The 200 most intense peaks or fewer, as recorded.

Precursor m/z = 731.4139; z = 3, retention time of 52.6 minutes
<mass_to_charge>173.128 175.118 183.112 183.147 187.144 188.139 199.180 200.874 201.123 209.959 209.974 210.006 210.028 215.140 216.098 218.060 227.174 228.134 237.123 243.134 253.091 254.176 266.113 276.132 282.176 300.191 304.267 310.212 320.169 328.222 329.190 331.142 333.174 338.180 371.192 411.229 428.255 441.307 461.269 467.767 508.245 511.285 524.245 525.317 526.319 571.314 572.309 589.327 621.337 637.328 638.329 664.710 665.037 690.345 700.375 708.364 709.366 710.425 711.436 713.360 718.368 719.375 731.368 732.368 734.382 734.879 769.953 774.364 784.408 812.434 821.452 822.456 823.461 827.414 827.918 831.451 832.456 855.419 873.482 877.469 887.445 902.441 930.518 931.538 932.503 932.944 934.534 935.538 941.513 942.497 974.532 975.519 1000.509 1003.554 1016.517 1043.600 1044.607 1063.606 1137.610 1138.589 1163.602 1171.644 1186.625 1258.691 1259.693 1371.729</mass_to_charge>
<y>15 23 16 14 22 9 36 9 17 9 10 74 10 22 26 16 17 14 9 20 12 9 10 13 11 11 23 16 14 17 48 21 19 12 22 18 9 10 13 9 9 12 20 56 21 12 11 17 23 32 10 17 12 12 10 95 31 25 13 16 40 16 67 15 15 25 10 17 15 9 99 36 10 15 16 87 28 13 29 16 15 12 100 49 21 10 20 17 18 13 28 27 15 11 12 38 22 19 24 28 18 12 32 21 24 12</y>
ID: SLHDALAILSQLVLEQKGEK, 99%
Elemental formula: C97H166N26O31; Error: -0.6 ppm; Bonds covered: 15 of 19; Protein's organism: Toxoplasma gondii; Stretches of unproven order: S1-L2, D4-A5, G18-K20
Fragment assignments: a(2) 173.128, b(2)-H2O 183.112, b(2) 201.123, b(3)-H2O 320.169, y(3) 333.174, b(3) 338.180, LEQ internal 371.192, b(8) 2+ 411.229, y(4) 461.269, b(9) 2+ 467.767, b(10) 2+ 511.285, b(5) 524.245, y(5)-H2O 571.314, y(5)-NH3 572.309, y(5) 589.327, y(11)-NH3 2+ 621.337, b(6) 637.328, b(6) M+1 638.329, y(18) 3+ 664.710, b(7)-H2O 690.345, b(7) 708.364, b(7) M+1 709.366, y(6) 718.368, y(6) M+1 719.375, b(8) 821.452, b(8) M+1 822.456, b(8) M+2 823.461, y(7) 831.451, y(7) M+1 832.456, y(8) 930.518, b(9) 934.534, b(9) M+1 935.538, b(10)-H2O 1003.554, y(9) 1043.600, y(9) M+1 1044.607, y(10) 1171.644, y(11) 1258.691, y(11) M+1 1259.693

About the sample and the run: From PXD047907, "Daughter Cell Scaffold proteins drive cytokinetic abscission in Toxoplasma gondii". Sample origin: Toxoplasma gondii GT1. Sample conditions: material: tachyzoites. The peptides come from proteins digested with trypsin. Instrument = Q Exactive.